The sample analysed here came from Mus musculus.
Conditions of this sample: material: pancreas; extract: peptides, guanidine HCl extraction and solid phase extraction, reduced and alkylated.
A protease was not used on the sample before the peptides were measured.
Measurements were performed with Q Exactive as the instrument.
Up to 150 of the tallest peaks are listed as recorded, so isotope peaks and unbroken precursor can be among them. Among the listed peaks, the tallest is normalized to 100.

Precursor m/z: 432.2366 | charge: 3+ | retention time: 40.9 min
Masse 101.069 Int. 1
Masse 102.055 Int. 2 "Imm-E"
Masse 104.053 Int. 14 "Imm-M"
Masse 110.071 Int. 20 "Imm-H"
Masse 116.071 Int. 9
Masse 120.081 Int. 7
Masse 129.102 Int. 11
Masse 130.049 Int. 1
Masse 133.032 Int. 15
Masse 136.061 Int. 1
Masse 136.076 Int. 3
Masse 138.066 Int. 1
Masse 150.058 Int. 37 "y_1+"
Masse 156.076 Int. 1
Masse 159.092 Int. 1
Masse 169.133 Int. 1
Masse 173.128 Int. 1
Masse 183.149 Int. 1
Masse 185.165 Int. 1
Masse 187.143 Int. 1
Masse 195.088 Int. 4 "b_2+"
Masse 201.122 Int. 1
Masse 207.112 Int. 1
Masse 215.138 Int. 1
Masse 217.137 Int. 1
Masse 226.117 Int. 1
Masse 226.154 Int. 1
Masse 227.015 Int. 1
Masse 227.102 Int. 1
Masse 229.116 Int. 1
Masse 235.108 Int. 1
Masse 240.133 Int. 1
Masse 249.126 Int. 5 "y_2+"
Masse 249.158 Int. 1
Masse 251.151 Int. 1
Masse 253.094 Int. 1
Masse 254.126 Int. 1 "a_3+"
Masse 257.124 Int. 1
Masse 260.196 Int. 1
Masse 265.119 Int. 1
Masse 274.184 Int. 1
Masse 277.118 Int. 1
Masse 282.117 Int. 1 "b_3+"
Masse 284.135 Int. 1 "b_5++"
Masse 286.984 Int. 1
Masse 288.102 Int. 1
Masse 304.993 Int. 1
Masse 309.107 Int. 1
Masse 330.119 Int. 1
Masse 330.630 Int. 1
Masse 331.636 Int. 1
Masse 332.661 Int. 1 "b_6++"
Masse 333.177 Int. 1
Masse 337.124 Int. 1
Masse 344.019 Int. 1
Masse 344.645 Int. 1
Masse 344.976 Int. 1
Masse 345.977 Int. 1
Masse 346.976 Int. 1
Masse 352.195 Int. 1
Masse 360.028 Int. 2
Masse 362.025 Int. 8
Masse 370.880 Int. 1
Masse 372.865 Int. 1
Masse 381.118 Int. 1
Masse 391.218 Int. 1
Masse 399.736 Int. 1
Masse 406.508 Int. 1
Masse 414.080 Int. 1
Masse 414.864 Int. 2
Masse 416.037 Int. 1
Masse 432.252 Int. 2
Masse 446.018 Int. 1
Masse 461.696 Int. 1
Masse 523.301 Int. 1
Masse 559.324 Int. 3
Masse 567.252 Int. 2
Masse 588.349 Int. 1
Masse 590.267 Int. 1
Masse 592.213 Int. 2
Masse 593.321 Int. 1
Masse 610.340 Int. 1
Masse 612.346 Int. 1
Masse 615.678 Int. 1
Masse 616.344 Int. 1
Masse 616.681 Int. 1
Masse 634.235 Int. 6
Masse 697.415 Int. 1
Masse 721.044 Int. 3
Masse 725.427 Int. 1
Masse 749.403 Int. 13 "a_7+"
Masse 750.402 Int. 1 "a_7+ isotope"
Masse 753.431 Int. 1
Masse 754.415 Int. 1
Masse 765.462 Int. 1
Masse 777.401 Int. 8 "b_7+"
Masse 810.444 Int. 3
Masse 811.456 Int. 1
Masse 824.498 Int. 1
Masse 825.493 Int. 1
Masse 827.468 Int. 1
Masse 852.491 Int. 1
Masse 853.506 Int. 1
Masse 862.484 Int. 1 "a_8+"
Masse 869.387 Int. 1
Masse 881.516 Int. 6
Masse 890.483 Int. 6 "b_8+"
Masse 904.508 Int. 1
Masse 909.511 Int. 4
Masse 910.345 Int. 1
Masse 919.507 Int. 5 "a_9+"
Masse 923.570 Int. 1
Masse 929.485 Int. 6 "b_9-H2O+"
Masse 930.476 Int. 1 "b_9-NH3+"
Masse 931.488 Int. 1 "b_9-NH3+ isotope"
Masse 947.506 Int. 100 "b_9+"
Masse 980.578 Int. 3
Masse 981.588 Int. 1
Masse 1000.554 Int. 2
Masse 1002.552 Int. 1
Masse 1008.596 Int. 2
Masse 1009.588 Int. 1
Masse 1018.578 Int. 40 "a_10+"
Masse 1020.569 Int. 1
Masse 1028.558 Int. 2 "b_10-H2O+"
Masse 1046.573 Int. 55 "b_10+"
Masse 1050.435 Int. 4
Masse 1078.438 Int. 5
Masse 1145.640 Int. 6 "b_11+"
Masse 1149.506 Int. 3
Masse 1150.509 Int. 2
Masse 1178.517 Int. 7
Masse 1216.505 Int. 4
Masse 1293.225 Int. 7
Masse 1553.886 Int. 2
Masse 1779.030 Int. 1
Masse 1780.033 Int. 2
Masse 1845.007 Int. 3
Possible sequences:
  HGSERPIIGVVM [99%]
PTMs: none
Theoretical neutral mass: 1293.6863 Da
Precursor mass error: +1.3 ppm
Bonds covered: 9 of 11
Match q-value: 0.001
From protein: Gamma-glutamyl hydrolase (Ggh, Q9Z0L8)
Position in protein: 29-40
Taxon: Mus musculus
Observed mass: 1293.688 Da